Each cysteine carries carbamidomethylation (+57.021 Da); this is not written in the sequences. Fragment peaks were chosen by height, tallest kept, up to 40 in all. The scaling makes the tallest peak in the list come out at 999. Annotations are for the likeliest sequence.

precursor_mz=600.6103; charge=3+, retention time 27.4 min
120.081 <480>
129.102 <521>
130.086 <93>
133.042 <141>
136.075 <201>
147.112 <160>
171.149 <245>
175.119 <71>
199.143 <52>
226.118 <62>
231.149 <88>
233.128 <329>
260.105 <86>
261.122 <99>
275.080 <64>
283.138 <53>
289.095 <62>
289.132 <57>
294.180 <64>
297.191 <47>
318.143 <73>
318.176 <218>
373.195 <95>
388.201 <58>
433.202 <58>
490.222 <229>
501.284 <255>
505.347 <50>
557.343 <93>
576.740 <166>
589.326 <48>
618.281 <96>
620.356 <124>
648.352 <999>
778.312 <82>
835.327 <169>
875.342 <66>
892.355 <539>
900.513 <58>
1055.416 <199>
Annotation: 648.35 b5, 892.36 y9, 129.10 y1-H2O, 120.08 imm. F, 233.13 int PY-CO, 501.28 b4, 490.22 y5, 318.18 y3, 136.08 imm. Y, 1055.42 y10, 835.33 y8, 576.74 y11(2+), 147.11 y1, 133.04 imm. C(cam), 620.36 a5, 261.12 int PY, 618.28 y6, 130.09 y1-NH3, 260.11 int CV, 778.31 y7, 318.14 int PYG, 275.08 int GGC, 289.10 int CQ, 433.20 y4, 388.20 b3, 289.13 b2
Best match: KCVLFPYGGCQGN[+0.9840]GNK, near certain, 98%
Modifications: deamidation on N13; Formula: C77H118N22O24S2; Calculated monoisotopic mass: 1798.8131 Da; Precursor error: -2.2 ppm; Backbone bonds with an ion: 13 of 15

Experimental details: Sample species: Homo sapiens. The sample: material: urine; clinical group: healthy; extract: protein fraction (ultrafiltration retentate, digested); fraction: fraction 6; method: LC-MS/MS, Q Exactive. MS/MS fragmentation: HCD.